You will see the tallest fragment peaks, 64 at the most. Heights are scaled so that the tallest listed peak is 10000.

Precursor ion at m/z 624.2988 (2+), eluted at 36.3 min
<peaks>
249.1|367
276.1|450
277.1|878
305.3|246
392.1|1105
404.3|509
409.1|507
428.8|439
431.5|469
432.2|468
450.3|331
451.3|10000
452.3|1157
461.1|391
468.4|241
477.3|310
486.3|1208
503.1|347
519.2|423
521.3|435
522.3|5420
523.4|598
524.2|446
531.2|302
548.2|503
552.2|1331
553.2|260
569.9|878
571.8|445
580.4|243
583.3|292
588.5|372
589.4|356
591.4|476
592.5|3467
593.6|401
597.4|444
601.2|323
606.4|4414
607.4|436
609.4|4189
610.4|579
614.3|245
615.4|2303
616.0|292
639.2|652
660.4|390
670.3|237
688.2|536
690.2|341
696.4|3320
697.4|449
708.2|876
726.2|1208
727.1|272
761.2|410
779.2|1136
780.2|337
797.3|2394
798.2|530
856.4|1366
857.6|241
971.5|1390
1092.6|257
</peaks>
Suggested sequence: FEDC(+57.02)SSAK(+304.21) (near certain, 99%)
Mods: carbamidomethylation on C4 and a TMTpro tag on K8
Molecular formula: C46[13C]7H83N11[15N]2O19S
Backbone bonds with an ion: 6 of 7
Source protein: ATP-dependent RNA helicase DHX15 (DHX15, O43143)
Location: 223-230
Organism: Homo sapiens
Order taken from the database: F1-E2
Peak identities:
ion	m/z
y1	451.3
y2	522.3
y3	609.4
y4	696.4
y5	856.4
y6	971.5
y6++	486.3
b2	277.1
b3	392.1
b4	552.2
b5	639.2
b6	726.2
b7	797.3
y3-H2O	591.4
b6-H2O	708.2
b7-H2O	779.2
a2	249.1
prec-H2O++	615.4
y1 isotope	452.3
y2 isotope	523.4
b4 isotope	553.2
y3 isotope	610.4
y4 isotope	697.4
b6 isotope	727.1
b7-H2O isotope	780.2
b7 isotope	798.2

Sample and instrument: The specimen is from Homo sapiens. Digest: trypsin. Instrument and fragmentation method: Q Exactive HF, CID. Fragments were measured at unit resolution, so match them within 0.5 m/z.